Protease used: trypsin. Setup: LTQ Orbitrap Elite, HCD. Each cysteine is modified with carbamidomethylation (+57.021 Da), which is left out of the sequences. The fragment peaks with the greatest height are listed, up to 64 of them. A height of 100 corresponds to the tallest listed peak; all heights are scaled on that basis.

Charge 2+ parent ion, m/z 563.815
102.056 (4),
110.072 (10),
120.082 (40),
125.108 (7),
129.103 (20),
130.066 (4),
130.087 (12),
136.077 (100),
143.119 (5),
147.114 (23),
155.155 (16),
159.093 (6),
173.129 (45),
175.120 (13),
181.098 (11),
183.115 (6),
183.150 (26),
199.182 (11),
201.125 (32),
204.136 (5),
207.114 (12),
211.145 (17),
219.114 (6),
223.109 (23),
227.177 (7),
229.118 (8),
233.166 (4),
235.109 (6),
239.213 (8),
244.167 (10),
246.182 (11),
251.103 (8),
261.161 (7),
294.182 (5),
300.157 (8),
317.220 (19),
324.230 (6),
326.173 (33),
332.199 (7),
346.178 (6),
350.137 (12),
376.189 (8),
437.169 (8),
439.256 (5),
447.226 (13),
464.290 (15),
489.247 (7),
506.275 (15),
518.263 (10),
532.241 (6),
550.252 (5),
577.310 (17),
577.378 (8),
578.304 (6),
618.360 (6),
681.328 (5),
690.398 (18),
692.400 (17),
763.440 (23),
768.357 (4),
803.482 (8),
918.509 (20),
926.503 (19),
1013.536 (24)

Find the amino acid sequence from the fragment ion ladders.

The neutral mass of the precursor (m/z 563.815, 2+) is 1125.615 Da.

For the y series, read from the C-terminus and start from water plus a proton (19.018):
y1 147.114: +128.096 = K
y2 246.182: +99.068 = V
y3 317.220: +71.038 = A
y4 464.290: +147.070 = F
y5 577.378: +113.088 = L/I
y6 692.400: +115.022 = D
y7 763.440: +71.040 = A
y8 926.503: +163.063 = Y
y9 1013.536: +87.033 = S
Delta mass, final y ion to intact peptide (MH+): 113.09 = L/I

From the N-terminus, the b series, with one proton (1.007) as its origin:
b2 201.125: +200.118 = tentatively L/I + S, or T + V, order unknown
b 550.252: +349.127 = tentatively W + Y, order unknown

The spectrum is assigned to ISYADLFAVK, calculated mass 1125.607 Da. These steps cannot tell L from I.

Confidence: 0.99
Peaks accounted for:
mz,ion
120.082,imm F
129.103,y1-H2O
130.087,y1-NH3
136.077,imm Y
147.114,y1
173.129,a2
183.115,b2-H2O
201.125,b2
207.114,internal-YA-CO
219.114,internal-FA
223.109,internal-SY-CO
229.118,internal-DL
233.166,internal-LF-CO
235.109,internal-YA
246.182,y2
251.103,internal-SY
261.161,internal-LF
300.157,internal-ADL
317.220,y3
332.199,internal-LFA
346.178,b3-H2O
350.137,internal-YAD
376.189,internal-DLF
437.169,internal-SYAD
447.226,internal-ADLF
464.290,y4
532.241,b5-H2O
550.252,b5
577.378,y5
692.400,y6
763.440,y7
926.503,y8
1013.536,y9